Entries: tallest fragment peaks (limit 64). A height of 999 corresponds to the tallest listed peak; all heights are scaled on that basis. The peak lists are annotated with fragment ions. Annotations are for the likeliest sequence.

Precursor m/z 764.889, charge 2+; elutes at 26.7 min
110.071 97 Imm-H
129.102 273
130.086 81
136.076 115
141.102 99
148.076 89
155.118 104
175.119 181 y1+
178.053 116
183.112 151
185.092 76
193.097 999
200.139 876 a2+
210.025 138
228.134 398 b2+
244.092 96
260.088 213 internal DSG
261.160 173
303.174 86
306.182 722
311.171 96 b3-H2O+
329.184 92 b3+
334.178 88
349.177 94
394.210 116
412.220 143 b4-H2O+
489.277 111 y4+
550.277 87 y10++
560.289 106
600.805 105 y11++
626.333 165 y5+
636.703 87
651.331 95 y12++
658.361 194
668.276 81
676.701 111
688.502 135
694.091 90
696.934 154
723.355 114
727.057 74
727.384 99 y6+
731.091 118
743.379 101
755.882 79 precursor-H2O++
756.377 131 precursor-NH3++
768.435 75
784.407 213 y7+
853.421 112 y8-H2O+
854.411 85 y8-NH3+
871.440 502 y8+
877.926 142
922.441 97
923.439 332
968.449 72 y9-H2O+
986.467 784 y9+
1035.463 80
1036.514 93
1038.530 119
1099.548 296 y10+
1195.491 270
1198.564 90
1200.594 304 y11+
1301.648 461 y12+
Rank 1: NITTIDSGTHLNSR
Assignment confidence: 99%
Mods: none | Calculated mass: 1527.7641 Da | Intensity explained: 48% | Bonds covered: 10 of 13 | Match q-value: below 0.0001

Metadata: Sampled organism(s): Mus musculus. Recorded for this sample: material: keratinocytes; genotype: Cre-inducible TurboID-MAP3K1 transgenic. The proteins had been digested by trypsin. For these measurements the instrument was Orbitrap Eclipse and fragmentation was done by HCD.